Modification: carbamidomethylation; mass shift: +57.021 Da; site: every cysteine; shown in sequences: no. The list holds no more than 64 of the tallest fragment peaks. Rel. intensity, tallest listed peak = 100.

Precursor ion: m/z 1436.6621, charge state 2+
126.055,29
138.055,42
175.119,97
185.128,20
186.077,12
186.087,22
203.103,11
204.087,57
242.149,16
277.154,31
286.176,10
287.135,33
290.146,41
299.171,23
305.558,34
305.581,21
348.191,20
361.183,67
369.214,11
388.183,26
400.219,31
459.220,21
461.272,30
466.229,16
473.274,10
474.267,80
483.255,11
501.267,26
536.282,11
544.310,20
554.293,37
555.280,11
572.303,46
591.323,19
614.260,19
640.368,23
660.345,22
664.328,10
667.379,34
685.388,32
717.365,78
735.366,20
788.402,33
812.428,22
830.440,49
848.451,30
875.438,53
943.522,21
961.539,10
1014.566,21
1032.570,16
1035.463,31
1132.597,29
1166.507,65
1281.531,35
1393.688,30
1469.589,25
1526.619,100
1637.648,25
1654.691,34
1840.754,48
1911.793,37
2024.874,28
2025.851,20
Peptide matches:
* LATTGQLYLAWQGGMDMCSAGWLADR (99%)
Calculated monoisotopic mass: 2871.3142 Da | Mass error: -1.6 ppm | Backbone bonds with an ion: 20 of 25 | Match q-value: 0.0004 | Species: Mus musculus | Precursor neutral mass: 2871.310 Da | Stretches of unproven order: L1-A2, T4-Q6, W11-Q12, G14-M15
Labelled peaks: 175.12 y1, 185.13 b2, 186.09 int GQ, 203.10 int TT, 242.15 int QL, 277.15 int LY, 286.18 b3, 287.14 int TGQ, 290.15 y2, 299.17 int GQL, 348.19 int YLA, 361.18 y3, 369.21 b4-H2O, 388.18 int TTGQ, 400.22 int TGQL, 461.27 int LYLA, 474.27 y4, 544.31 a6, 554.29 b6-H2O, 555.28 b6-NH3, 572.30 b6, 660.35 y5, 667.38 b7-H2O, 685.39 b7, 717.37 y6, 788.40 y7, 830.44 b8-H2O, 848.45 b8, 875.44 y8, 943.52 b9-H2O, 961.54 b9, 1014.57 b10-H2O, 1032.57 b10, 1035.46 y9, 1166.51 y10, 1281.53 y11, 1469.59 y13, 1526.62 y14, 1637.65 y15-NH3, 1840.75 y16, 1911.79 y17, 2024.87 y18, 2025.85 y18+i

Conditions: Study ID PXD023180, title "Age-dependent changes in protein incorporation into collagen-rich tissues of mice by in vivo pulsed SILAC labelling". The sample was prepared from Mus musculus. The peptides result from digestion with trypsin. Dissociation method: HCD.